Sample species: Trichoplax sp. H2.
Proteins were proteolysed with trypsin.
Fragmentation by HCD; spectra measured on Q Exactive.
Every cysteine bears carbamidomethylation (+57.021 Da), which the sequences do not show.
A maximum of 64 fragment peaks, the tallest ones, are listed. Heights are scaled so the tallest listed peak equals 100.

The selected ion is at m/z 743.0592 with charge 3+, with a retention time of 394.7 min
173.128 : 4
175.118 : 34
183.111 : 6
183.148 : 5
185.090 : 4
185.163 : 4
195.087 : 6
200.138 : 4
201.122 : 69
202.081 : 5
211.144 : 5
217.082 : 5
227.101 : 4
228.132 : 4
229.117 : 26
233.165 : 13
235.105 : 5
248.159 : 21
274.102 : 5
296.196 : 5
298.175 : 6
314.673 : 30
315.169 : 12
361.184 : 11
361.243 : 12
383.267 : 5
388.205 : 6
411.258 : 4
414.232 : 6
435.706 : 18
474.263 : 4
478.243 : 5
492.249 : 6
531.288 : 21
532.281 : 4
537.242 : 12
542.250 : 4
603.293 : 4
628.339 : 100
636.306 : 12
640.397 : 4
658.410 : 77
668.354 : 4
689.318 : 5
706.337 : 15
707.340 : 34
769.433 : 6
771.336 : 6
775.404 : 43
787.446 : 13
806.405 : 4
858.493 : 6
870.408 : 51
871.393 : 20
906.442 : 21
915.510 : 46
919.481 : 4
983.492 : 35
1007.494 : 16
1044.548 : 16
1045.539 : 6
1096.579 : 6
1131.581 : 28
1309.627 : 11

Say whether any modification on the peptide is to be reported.
No, none.

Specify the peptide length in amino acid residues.
21 residues long.

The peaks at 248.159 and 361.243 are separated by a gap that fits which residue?
A gap of 113.084 fits leucine or isoleucine (L/I), residue mass 113.084.

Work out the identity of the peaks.
173.13 -> internal LS-CO, 183.11 -> internal LS-H2O, 185.09 -> internal PS, 195.09 -> b2, 201.12 -> internal LS, 217.08 -> internal SE, 227.10 -> internal EP, 235.11 -> internal AY, 248.16 -> y2, 274.10 -> internal SEG, 298.18 -> internal PSL, 361.24 -> y3, 411.26 -> internal PSLL, 435.71 -> b8++, 492.25 -> b9++, 537.24 -> b5, 636.31 -> b6, 640.40 -> y6-H2O, 658.41 -> y6, 707.34 -> b7, 769.43 -> y7-H2O, 787.45 -> y7, 858.49 -> y8, 870.41 -> b8, 915.51 -> y9, 983.49 -> b9, 1044.55 -> y10, 1096.58 -> b10, 1131.58 -> y11

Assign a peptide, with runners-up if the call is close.
GHNDIVAYLLSEGAEPSLLTK, probability 99%
Apparently also in the isolation window: DLYSNIVLSGGTTMFPGIADR/3 at m/z 743.04, with 175.12 -> y1, 229.12 -> b2, 361.18 -> y3, 474.26 -> y4, 531.29 -> y5, 628.34 -> y6, 706.34 -> b6, 775.40 -> y7, 906.44 -> y8, 1007.49 -> y9